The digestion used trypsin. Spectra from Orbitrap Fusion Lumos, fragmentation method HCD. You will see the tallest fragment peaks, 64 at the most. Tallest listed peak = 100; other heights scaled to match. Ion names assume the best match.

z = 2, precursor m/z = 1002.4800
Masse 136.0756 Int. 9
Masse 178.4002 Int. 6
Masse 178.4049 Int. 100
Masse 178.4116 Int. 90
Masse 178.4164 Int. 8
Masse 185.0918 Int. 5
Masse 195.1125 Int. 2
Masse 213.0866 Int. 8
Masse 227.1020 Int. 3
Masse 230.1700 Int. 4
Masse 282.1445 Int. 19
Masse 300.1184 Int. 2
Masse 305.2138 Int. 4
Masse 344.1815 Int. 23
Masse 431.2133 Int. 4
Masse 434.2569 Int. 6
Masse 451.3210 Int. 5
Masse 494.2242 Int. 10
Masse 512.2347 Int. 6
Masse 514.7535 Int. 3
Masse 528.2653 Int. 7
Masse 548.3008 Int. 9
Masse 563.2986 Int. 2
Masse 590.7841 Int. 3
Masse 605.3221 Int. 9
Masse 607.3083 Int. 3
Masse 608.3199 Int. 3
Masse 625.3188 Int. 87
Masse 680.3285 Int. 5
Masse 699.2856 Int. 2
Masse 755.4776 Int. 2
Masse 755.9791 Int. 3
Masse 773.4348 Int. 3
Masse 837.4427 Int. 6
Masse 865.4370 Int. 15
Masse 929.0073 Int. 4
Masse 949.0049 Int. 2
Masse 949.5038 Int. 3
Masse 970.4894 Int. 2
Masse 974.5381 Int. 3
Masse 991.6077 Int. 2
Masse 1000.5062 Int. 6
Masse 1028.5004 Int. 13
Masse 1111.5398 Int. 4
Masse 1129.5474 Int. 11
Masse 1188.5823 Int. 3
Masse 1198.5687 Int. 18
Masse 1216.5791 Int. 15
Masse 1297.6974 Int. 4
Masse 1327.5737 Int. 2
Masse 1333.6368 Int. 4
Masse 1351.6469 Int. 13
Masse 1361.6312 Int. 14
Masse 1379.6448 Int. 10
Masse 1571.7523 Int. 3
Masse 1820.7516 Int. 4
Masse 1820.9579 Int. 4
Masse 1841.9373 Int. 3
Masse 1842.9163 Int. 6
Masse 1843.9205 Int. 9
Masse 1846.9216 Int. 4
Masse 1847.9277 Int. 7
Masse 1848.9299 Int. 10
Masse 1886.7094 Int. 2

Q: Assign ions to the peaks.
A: y6 = 625.3188; y3 = 344.1815; PPS internal = 282.1445; b8-H2O = 1198.5687; b5 = 865.4370; b8 = 1216.5791; b9-H2O = 1361.6312; b6 = 1028.5004; a9 = 1351.6469; b7 = 1129.5474; PPSPD internal = 494.2242; b9 = 1379.6448; b3 = 605.3221; imm(Y) = 136.0756; b2 = 548.3008; y5 = 528.2653; b1 = 434.2569; a6 = 1000.5062; a5 = 837.4427; b7-H2O = 1111.5398; tag ion = 305.2138; y4 = 431.2133; y6-H2O = 607.3083; a8 = 1188.5823; SPD internal = 300.1184

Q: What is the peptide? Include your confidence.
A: (+304.21)-ENGPYYTSYPPSPDL 99%

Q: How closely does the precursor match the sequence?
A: We calculate m/z 1002.4815, so the error is -1.5 ppm.

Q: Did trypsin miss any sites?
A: No site was missed.

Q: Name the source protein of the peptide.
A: Ganglioside-induced differentiation-associated protein 2 (GDAP2, Q9NXN4), residues 483 to 497.